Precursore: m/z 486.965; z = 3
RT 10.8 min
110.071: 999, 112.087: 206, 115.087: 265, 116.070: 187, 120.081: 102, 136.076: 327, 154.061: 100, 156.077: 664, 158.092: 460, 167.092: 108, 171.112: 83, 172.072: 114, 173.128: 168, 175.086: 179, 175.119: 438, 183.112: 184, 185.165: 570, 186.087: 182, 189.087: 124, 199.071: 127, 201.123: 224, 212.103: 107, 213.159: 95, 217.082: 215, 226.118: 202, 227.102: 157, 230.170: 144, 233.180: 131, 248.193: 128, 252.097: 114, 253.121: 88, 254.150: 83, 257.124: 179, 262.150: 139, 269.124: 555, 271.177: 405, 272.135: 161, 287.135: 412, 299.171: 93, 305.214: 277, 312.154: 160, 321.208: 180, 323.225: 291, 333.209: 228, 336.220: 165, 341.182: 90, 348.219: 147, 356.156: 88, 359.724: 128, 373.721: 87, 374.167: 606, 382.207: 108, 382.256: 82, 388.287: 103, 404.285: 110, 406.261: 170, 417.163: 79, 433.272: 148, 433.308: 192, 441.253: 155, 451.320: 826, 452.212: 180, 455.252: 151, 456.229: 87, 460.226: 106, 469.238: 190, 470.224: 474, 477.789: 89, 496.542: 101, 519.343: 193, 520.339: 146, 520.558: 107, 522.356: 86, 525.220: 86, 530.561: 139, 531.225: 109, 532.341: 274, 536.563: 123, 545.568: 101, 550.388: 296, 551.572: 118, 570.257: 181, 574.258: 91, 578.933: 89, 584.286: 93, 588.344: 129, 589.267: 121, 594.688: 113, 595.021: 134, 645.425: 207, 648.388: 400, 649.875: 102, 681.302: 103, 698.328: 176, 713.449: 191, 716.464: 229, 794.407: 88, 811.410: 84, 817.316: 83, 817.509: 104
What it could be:
1. K(tmtpro)SPEYVK(tmtpro): 40%
2. (tmtpro)-KSPEYVK(tmtpro): 5%
The site of the modification is ambiguous.
Neutral mass: 1457.873 Da
Matched peaks (top candidate): 136.076 is Y immonium | 305.214 is tag ion | 373.721 is b(4)(2+) | 433.308 is y(1)-18 | 451.320 is y(1) | 455.252 is b(5)(2+) | 520.339 is b(2) | 550.388 is y(2) | 713.449 is y(3)

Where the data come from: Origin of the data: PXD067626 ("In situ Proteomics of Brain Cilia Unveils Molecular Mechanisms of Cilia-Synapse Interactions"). Source species: Mus musculus. Proximity biotinylation with an Arl13b-TurboID knock-in mouse was used to map the proteome of primary cilia in brain and compare it with kidney cilia. Streptavidin-enriched biotinylated proteins from TurboID and control tissues were quantified by multiplexed TMTpro proteomics after high-pH fractionation. Streptavidin bead enrichment of biotinylated proteins, on-bead trypsin digestion, TMTpro labelling, pooling, high-pH reversed-phase fractionation (6 or 12 fractions); nanoLC on Accucore C18 with FAIMS on Orbitrap Exploris 480 or Ascend, HCD MS2. The proteins were cleaved with trypsin. The method of fragmentation was HCD.